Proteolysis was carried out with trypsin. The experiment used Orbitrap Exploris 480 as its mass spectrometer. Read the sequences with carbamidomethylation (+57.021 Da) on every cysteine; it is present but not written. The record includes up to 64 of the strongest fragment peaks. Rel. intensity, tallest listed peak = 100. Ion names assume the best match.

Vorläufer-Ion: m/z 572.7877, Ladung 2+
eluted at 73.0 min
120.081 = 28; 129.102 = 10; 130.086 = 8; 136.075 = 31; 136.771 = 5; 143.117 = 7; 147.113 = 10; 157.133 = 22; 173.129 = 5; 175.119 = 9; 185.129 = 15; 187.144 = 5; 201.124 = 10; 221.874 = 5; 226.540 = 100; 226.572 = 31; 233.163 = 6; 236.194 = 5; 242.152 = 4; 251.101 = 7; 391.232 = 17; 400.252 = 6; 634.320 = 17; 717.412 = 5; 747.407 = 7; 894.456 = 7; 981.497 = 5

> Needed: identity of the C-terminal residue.
It is lysine (K).

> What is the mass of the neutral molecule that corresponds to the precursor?
1143.561 Da; that is (m/z − 1.00728) times 2.

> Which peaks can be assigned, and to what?
120.081 [immonium F] | 129.102 [y1-H2O] | 130.086 [y1-NH3] | 136.075 [immonium Y] | 147.113 [y1] | 251.101 [b2] | 391.232 [y3] | 634.320 [y6] | 747.407 [y7] | 894.456 [y8] | 981.497 [y9]

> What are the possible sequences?
  YSFIGADPFK [0.99]

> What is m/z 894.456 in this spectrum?
The ion at m/z 894.456 is y8, corresponding to the last 8 residues (FIGADPFK), charge 1+.

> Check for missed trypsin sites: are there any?
No site was missed.

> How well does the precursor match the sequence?
m/z calculated: 572.7873. Resulting error: +0.7 ppm.